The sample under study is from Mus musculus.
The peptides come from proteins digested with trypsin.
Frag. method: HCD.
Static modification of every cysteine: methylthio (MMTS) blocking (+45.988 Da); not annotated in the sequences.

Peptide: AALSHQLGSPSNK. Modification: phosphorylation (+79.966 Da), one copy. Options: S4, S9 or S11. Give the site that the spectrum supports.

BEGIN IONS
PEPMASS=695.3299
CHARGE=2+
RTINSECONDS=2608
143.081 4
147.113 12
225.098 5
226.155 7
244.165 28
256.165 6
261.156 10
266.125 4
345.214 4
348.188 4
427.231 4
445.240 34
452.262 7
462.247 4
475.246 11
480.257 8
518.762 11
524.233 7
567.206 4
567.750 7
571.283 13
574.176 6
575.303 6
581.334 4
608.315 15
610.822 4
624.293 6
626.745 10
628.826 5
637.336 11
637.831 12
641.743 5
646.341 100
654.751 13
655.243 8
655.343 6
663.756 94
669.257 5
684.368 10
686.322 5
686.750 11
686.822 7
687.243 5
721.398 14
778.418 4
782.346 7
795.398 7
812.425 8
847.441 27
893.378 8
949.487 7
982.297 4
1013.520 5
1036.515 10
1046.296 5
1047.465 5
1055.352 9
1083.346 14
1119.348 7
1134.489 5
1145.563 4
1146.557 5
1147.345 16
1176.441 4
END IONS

A modification at S9 accounts for y3+ at 348.188 and y4+ at 445.240, whereas one at S11 does not. ion(s): b5+ at 480.257, b6+ at 608.315 and b7+ at 721.398 | fits: S9 | does not fit: S4. Localized to S9: AALSHQLGS(ph)PSNK.

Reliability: very high
What each peak is: 143.081 -> b2+; 147.113 -> y1+; 225.098 -> int. SH; 256.165 -> b3+; 261.156 -> y2+; 266.125 -> int. HQ; 348.188 -> y3+; 427.231 -> y4-H2O+; 445.240 -> y4+; 452.262 -> a5+; 462.247 -> b5-H2O+; 475.246 -> y9-H3PO4++; 480.257 -> b5+; 518.762 -> y10-H3PO4++; 524.233 -> y9++; 567.750 -> y10++; 571.283 -> y6-H3PO4+; 575.303 -> y11-H3PO4++; 608.315 -> b6+; 610.822 -> y12-H3PO4++; 624.293 -> y11++; 646.341 -> precursor-H3PO4++; 669.257 -> y6+; 684.368 -> y7-H3PO4+; 686.322 -> precursor-H2O++; 686.822 -> precursor-NH3++; 721.398 -> b7+; 778.418 -> b8+; 782.346 -> y7+; 812.425 -> y8-H3PO4+; 847.441 -> b9-H3PO4+; 893.378 -> y8-NH3+; 949.487 -> y9-H3PO4+; 1036.515 -> y10-H3PO4+; 1047.465 -> y9+; 1134.489 -> y10+; 1145.563 -> b12-H3PO4+; 1146.557 -> b12-H3PO4+ M+1